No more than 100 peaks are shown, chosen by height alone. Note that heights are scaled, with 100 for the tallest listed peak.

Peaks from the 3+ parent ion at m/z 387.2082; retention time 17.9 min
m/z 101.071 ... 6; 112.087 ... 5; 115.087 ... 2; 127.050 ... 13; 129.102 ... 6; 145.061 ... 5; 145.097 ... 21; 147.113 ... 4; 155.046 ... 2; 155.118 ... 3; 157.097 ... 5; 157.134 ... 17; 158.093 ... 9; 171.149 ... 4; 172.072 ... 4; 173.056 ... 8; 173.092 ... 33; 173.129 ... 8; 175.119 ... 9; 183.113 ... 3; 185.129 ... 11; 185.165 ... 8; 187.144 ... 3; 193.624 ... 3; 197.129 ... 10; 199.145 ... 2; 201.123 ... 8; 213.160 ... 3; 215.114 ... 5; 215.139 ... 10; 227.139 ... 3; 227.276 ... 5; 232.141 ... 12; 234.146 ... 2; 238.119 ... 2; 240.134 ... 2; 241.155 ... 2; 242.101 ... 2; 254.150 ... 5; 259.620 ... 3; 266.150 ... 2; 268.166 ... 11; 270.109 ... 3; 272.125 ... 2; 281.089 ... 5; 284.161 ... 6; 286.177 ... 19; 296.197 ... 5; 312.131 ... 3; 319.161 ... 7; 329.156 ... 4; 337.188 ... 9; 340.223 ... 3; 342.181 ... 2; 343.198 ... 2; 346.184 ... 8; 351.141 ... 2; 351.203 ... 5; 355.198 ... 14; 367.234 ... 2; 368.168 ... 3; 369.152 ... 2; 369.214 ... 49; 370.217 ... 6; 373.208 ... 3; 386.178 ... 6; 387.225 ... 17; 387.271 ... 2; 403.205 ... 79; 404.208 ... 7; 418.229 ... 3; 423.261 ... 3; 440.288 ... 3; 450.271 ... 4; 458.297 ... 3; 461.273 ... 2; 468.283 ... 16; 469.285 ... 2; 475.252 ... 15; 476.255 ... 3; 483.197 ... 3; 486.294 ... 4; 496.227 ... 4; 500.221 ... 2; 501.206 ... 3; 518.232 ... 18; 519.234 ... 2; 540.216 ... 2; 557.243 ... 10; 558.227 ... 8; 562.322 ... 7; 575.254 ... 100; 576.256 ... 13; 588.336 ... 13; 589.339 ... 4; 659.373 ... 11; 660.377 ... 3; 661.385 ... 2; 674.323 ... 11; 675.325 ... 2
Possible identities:
#1 TALTVVGDGNGR: secure
Modified residues: none; Calculated mass: 1158.5993 Da; Bond coverage: 9 of 11; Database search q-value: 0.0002; Precursor neutral mass: 1158.603 Da; Stretches of unproven order: T1-A2, T4-V5
Explained peaks: 175.119 y1, 232.141 y2, 346.184 y3, 403.205 y4, 518.232 y5, 259.620 y5^2, 575.254 y6, 674.323 y7, 173.092 b2, 286.177 b3, 486.294 b5, 158.093 y1-NH3, 215.114 y2-NH3, 329.156 y3-NH3, 500.221 y5-H2O, 501.206 y5-NH3, 557.243 y6-H2O, 558.227 y6-NH3, 268.166 b3-H2O, 369.214 b4-H2O, 468.283 b5-H2O, 145.097 a2, 458.297 a5, 129.102 int(VG-CO), 145.061 int(GD-CO), 157.097 int(VG), 157.134 int(AL-CO), 171.149 int(VV-CO), 172.072 int(GN), 173.056 int(GD), 173.129 int(TV-CO), 183.113 int(TV-H2O), 185.129 int(AL), 187.144 int(LT-CO), 197.129 int(LT-H2O), 199.145 int(VV), 201.123 int(TV), 215.139 int(LT), 272.125 int(VGD), 112.087 Imm-R-NH3, 370.217 b4-H2O 13C, 404.208 y4 13C, 469.285 b5-H2O 13C, 519.234 y5 13C, 576.256 y6 13C, 675.325 y7 13C

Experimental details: The proteins were cleaved with trypsin. Fragmentation by HCD.